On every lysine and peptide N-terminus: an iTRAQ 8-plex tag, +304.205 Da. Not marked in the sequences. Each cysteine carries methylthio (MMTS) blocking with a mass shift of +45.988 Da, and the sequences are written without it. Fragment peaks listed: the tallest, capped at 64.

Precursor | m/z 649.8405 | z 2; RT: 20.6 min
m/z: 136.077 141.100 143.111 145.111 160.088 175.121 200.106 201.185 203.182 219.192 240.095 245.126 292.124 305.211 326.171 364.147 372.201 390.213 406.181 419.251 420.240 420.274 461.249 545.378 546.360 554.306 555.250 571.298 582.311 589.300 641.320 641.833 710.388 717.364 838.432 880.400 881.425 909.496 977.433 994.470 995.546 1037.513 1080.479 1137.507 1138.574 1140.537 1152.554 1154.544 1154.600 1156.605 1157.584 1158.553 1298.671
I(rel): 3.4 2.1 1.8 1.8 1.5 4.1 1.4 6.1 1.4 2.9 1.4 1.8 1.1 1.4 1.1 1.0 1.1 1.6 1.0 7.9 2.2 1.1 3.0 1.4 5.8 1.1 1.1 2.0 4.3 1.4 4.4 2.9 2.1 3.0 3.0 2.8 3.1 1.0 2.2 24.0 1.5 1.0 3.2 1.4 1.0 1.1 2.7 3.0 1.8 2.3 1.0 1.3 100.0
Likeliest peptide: NYQQAQSR 99%
Mass error: -1.3 ppm
Measured neutral mass: 1297.666 Da
Annotation: y1 at 175.121, y3 at 390.213, y4 at 461.249, y5 at 589.300, y6 at 717.364, b1 at 419.251, b2 at 582.311, b3 at 710.388, b4 at 838.432, b6 at 1037.513, y2-NH3 at 245.126, y3-H2O at 372.201, y5-H2O at 571.298, precursor-NH3 2+ at 641.320, precursor at 1298.671, imm(Y) at 136.077, cleaved tag at 305.211

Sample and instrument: The analysed material came from Homo sapiens. Sample conditions: strain: Calu-3; material: cells. Protein digestion was performed with trypsin. The instrument was TripleTOF 5600.